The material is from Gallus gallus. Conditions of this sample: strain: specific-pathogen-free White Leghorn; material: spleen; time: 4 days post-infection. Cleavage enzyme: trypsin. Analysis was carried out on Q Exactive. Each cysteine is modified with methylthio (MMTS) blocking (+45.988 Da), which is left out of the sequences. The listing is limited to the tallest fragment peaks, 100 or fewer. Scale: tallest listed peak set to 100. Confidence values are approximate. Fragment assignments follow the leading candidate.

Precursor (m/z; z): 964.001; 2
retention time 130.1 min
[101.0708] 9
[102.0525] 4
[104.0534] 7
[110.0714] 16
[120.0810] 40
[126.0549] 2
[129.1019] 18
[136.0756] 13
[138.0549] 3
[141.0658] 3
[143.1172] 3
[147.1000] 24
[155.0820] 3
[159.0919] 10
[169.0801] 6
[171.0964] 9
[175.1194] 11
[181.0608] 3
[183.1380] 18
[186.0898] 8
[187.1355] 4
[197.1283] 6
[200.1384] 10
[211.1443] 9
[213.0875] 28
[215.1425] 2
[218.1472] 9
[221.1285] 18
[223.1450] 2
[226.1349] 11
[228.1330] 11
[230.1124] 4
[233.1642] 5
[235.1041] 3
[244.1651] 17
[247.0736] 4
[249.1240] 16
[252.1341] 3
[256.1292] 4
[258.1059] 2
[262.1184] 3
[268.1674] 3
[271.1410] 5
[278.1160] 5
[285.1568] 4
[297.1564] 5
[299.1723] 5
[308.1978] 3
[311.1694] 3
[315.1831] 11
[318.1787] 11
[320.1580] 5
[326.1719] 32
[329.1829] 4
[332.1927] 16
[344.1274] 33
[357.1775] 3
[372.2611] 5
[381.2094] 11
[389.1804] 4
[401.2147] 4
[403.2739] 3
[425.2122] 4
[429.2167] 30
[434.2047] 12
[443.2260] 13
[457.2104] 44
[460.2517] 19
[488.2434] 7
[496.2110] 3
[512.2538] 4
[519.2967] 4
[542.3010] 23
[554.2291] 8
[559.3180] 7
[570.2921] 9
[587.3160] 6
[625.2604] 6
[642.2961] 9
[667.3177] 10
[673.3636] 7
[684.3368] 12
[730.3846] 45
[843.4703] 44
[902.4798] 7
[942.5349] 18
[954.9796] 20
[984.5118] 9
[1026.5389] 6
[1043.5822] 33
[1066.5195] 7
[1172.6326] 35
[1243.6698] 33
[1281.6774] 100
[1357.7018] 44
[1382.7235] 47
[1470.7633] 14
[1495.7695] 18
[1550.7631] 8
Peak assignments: 218.1472 y2 | 332.1927 y3 | 460.2517 y4 | 559.3180 y5 | 673.3636 y6 | 730.3846 y7 | 843.4703 y8 | 942.5349 y9 | 1043.5822 y10 | 1172.6326 y11 | 1243.6698 y12 | 1357.7018 y13 | 211.1443 b2 | 326.1719 b3 | 457.2104 b4 | 570.2921 b5 | 684.3368 b6 | 129.1019 y1-18 | 200.1384 y2-18 | 443.2260 y4-17 | 542.3010 y5-17 | 667.3177 b6-17 | 1066.5195 b10-18 | 429.2167 a4 | 213.0875 PD internal | 228.1330 LN internal | 247.0736 DM internal | 271.1410 GNV internal | 285.1568 LGN internal | 299.1723 LNA internal | 344.1274 PDM internal | 101.0708 imm Q | 104.0534 imm M
Top hit: LPDMLNAETVLGNVQNAK
How sure: very strong
Close rivals: none
Modified residues: none | Molecular formula: C82H139N23O28S | Intensity explained: 49% | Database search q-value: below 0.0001 | Species: Gallus gallus